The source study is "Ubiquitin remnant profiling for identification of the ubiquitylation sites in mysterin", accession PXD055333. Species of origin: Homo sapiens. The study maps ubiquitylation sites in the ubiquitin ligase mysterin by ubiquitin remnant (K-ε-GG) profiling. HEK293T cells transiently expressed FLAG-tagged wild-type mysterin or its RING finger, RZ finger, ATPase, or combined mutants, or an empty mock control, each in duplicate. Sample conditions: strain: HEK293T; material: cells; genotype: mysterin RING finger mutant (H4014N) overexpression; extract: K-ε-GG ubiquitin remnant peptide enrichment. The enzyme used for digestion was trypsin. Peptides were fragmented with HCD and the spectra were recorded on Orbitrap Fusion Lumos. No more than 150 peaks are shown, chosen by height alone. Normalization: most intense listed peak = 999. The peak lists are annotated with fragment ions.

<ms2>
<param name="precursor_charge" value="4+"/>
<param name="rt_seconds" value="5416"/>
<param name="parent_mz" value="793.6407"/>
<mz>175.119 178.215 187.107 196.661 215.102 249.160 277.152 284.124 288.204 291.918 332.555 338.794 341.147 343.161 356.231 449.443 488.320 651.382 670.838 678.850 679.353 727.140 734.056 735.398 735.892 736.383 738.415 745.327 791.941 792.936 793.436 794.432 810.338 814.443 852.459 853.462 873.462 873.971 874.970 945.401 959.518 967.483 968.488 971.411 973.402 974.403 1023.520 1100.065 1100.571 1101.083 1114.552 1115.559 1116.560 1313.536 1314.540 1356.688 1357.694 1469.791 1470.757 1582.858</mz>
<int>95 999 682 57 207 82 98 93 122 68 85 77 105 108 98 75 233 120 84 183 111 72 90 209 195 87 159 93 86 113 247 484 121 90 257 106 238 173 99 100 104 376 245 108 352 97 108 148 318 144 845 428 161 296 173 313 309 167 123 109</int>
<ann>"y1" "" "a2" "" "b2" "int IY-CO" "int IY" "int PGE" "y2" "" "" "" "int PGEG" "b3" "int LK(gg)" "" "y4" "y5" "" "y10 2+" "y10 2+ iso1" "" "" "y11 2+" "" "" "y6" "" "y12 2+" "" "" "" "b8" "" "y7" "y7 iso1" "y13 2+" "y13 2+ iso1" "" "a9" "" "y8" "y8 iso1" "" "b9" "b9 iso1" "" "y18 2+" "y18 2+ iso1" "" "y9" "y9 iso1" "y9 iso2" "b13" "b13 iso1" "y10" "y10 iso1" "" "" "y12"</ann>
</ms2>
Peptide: DVQAGSHDYPGEGIYLLK(gg)FDNSYSLLR
Confidence in the match: near certain, 99%
Calculated mass: 3170.5309 Da | Error: +0.9 ppm | Bond coverage: 17 of 26 | Precursor neutral mass: 3170.534 Da | Order not shown by the fragments: D1-V2, A4-D8, P10-G13, S24-L25